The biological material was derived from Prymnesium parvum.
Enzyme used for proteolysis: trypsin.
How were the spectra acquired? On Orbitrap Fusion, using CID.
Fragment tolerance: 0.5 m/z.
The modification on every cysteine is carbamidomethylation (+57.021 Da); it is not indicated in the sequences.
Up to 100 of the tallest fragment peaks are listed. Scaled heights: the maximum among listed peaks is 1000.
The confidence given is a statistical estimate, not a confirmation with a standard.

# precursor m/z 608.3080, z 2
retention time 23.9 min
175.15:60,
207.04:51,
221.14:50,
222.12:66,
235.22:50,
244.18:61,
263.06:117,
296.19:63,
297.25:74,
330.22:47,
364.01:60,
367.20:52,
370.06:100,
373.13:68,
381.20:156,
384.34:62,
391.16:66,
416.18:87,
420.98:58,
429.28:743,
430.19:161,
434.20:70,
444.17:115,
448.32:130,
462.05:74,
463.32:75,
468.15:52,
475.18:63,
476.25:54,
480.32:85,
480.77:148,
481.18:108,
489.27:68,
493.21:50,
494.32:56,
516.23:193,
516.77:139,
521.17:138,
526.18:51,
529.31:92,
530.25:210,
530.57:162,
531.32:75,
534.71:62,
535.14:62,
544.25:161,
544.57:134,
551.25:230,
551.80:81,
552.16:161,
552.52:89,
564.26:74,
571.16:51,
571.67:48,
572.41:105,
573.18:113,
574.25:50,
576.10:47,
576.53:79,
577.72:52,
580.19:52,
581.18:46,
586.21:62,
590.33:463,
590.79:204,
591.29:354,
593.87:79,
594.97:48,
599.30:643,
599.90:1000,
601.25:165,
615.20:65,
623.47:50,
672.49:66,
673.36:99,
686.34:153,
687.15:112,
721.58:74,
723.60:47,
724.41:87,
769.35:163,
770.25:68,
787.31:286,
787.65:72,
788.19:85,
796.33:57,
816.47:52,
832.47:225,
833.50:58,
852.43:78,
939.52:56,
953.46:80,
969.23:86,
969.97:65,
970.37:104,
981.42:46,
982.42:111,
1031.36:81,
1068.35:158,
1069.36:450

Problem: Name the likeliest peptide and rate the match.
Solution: {"ALAQCAATPGQK": "99%"}

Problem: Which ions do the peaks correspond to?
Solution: b4-NH3 367.20, b4 384.34, y4 429.28, y4 13C 430.19, y9^2+ 480.77, a5 or y10^2+ 516.23, b5-H2O 526.18, y5 530.25, b5 544.25, precursor-H2O^2+ 599.30, y6 601.25, b6 615.20, y7 672.49, b7 686.34, b8-H2O 769.35, b8 787.31, y8 832.47, y8 13C 833.50, y10 1031.36, b11 1069.36